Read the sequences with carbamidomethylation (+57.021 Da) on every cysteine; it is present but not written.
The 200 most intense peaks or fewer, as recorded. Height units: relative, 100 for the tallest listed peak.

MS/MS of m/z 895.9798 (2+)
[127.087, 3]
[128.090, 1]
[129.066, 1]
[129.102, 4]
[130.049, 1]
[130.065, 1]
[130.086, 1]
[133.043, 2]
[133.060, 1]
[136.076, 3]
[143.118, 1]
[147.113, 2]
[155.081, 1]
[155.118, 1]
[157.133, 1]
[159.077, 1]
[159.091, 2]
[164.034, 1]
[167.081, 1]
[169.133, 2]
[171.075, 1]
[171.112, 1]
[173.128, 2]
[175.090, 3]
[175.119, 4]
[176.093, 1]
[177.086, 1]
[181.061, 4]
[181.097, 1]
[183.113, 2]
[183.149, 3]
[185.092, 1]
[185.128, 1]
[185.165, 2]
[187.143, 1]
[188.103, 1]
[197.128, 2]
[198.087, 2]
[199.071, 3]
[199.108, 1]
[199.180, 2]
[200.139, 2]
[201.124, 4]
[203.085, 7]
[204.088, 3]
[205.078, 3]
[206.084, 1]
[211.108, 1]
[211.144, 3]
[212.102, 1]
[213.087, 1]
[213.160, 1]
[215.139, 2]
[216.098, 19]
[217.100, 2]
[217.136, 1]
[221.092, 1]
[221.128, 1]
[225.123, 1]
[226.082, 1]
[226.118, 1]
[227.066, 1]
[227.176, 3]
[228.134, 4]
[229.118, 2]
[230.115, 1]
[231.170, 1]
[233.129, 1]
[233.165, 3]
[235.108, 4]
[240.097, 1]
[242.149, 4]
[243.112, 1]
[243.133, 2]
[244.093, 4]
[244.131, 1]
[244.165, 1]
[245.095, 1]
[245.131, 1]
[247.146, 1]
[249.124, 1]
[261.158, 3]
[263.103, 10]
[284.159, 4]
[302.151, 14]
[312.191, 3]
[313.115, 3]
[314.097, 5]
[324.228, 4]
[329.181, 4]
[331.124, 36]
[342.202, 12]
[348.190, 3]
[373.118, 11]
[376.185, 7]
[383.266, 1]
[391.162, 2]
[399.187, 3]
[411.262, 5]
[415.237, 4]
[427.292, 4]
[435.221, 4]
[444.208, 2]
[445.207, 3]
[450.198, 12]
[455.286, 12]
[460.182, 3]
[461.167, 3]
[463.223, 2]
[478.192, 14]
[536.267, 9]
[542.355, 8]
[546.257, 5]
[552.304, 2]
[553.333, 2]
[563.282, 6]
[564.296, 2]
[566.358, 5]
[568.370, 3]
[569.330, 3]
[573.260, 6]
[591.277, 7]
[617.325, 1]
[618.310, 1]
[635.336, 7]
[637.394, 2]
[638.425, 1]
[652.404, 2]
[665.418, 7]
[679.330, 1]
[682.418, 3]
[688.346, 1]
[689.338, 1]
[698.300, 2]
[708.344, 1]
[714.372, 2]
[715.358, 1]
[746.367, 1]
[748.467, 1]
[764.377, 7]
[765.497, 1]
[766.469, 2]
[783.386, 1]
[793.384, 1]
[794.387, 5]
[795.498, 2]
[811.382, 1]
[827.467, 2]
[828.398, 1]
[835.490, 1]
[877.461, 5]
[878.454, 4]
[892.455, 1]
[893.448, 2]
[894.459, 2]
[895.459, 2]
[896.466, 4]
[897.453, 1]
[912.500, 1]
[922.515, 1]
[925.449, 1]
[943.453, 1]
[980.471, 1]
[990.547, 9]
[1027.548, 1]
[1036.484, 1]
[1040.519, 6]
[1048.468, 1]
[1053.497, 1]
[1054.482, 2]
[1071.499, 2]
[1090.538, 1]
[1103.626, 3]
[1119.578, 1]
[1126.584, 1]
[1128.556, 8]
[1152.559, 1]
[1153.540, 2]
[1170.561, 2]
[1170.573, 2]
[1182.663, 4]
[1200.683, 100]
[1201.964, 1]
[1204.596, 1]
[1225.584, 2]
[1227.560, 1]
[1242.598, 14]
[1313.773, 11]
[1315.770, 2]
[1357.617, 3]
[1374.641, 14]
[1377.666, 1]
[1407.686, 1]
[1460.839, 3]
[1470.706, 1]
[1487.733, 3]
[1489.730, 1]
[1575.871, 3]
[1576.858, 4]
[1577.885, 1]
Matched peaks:
* 147.11 = y1 +K
* 261.16 = y2 +N
* 348.19 = y3 +S
* 435.22 = y4 +S
* 536.27 = y5 +T
* 635.34 = y6 +V
* 764.38 = y7 +E
* 877.46 = y8 +L
* 990.55 = y9 +L
* 1103.63 = y10 +I
* 1200.68 = y11 +P
* 1313.77 = y12 +L
* 1460.84 = y13 +F
* 1575.87 = y14 +D
* 216.10 = b2 +SQ
* 331.12 = b3 +D
* 478.19 = b4 +F
* 591.28 = b5 +L
* 129.10 = y1-H2O
* 130.09 = y1-NH3
* 244.13 = y2-NH3
* 617.33 = y6-H2O
* 618.31 = y6-NH3
* 746.37 = y7-H2O
* 1182.66 = y11-H2O
* 198.09 = b2-H2O
* 199.07 = b2-NH3
* 313.12 = b3-H2O
* 314.10 = b3-NH3
* 460.18 = b4-H2O
* 461.17 = b4-NH3
* 573.26 = b5-H2O
* 188.10 = a2
* 450.20 = a4
* 563.28 = a5
* 173.13 = int. VT-CO
* 183.11 = int. VT-H2O
* 183.15 = int. LP-CO
* 199.18 = int. IL-CO
* 201.12 = int. VT
* 211.11 = int. EV-H2O
* 211.14 = int. LP
* 215.14 = int. LE-CO
* 225.12 = int. LE-H2O
* 227.18 = int. IL
* 229.12 = int. EV
* 235.11 = int. DF-CO
* 243.13 = int. LE
* 244.09 = int. QD
* 263.10 = int. DF
* 324.23 = int. LPI
* 342.20 = int. LEV
* 376.19 = int. DFL
* 391.16 = int. QDF
* 455.29 = int. LLEV
* 566.36 = int. PILLE
* 665.42 = int. PILLEV
* 217.10 = b2 iso1
* 245.10 = int. QD iso1
Likeliest peptide: SQDFLPILLEVTSSNK - very high, 99%
Chemical formula: C80H131N19O27 | Share of listed intensity explained: 58% | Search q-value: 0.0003 | From protein: Integrin alpha-2 domain-containing protein (NEMVEDRAFT_v1g238305, A7RHH6) | Taxon: Nematostella vectensis | Stretches of unproven order: S1-Q2

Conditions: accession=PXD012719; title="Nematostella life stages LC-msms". The material is from Nematostella vectensis. Enzyme: trypsin. Acquisition was done on Q Exactive. These are deconvoluted peaks, so an ion of higher charge, the precursor included, can appear at its 1+ m/z.